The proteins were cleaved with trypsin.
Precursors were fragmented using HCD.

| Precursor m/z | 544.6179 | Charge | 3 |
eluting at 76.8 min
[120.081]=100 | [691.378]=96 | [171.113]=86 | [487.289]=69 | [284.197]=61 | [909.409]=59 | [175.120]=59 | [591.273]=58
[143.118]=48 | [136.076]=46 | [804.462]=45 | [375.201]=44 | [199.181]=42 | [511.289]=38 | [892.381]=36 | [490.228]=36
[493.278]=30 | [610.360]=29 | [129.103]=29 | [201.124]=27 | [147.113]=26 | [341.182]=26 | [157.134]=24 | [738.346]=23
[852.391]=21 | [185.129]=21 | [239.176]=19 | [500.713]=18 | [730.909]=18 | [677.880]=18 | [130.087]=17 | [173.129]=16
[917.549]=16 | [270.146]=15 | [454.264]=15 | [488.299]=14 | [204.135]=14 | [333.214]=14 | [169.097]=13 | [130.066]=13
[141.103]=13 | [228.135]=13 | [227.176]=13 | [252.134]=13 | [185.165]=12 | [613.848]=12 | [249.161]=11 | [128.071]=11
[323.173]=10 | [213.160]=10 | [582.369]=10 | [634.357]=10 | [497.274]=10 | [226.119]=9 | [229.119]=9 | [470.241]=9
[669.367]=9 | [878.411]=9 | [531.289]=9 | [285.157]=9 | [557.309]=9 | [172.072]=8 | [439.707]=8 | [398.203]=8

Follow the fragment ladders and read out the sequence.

The 3+ precursor at m/z 544.6179 corresponds to a neutral mass of 1630.832 Da.

y series, C-terminal residue first, counted from water plus a proton (19.018):
y1 175.120: +156.102 = R
y3 375.201: +200.081 = maybe A + E; order not shown
y4 490.228: +115.027 = D
y5 591.273: +101.045 = T
y6 738.346: +147.073 = F
y7 852.391: +114.045 = N
y8 909.409: +57.018 = G
Last y ion to MH+: 722.43 = residues left unassigned

b series, read from the N-terminus, beginning at a proton (1.007):
b2 169.097: +168.090 = maybe A + P; order not shown
b3 270.146: +101.049 = T
b4 341.182: +71.036 = A
b5 454.264: +113.082 = L/I
b6 511.289: +57.025 = G
b7 610.360: +99.071 = V

b 610.360 plus y 909.409 differs from the neutral mass plus two protons by 113.08 = L/I

Result: {168.090}TALGVLGNFTD{200.081}R, incomplete where a mass is shown. L is written for L/I.

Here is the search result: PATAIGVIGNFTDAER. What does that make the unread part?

The gap of 168.090 is PA, calculated 168.090.
The gap of 200.081 is AE, calculated 200.080.
Whole peptide: calculated 1630.831 Da, measured 1630.832.

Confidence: 99%
Peak labels:
120.081 imm. F
141.103 a2
169.097 b2
175.120 y1
252.134 b3-H2O
270.146 b3
285.157 int(IGN)
323.173 b4-H2O
341.182 b4
375.201 y3
454.264 b5
490.228 y4
493.278 b6-H2O
511.289 b6
591.273 y5
610.360 b7
738.346 y6
852.391 y7
892.381 y8-NH3
909.409 y8